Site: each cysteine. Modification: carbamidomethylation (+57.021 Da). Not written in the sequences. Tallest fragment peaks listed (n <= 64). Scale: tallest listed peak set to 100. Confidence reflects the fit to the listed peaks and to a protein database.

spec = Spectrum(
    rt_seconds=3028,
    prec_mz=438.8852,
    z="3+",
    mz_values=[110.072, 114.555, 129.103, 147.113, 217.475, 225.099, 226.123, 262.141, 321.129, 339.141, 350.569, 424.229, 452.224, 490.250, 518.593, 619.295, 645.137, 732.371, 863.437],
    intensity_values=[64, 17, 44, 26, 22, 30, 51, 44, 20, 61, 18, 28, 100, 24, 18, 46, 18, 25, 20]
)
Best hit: HSNLMLEDLDK
ID confidence: 99%
Also possible: none close
Intensity explained: 76%
Bonds covered: 8 of 10
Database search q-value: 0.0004
From protein: Protein 4.1 (EPB41, P11171)
Protein positions: 663-673
Protein's organism: Homo sapiens
Precursor neutral mass: 1313.634 Da
Annotated peaks:
mz,ion
147.11,y1 +K
262.14,y2 +D
490.25,y4 +DL
619.30,y5 +E
732.37,y6 +L
225.10,b2 +HS
339.14,b3 +N
452.22,b4 +L
129.10,y1-H2O
321.13,b3-H2O
424.23,a4
110.07,immonium H

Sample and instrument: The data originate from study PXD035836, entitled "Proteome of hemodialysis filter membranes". Material from Homo sapiens was analysed. Experimental condition: material: hemodialysis membrane eluate; clinical group: end stage renal disease; treatment: hemodialysis; extract: chaotropic buffer elution; time: day 5; method: Orbitrap Exploris 480 with FAIMS. Peptides were produced with trypsin as the protease. MS/MS fragmentation: HCD.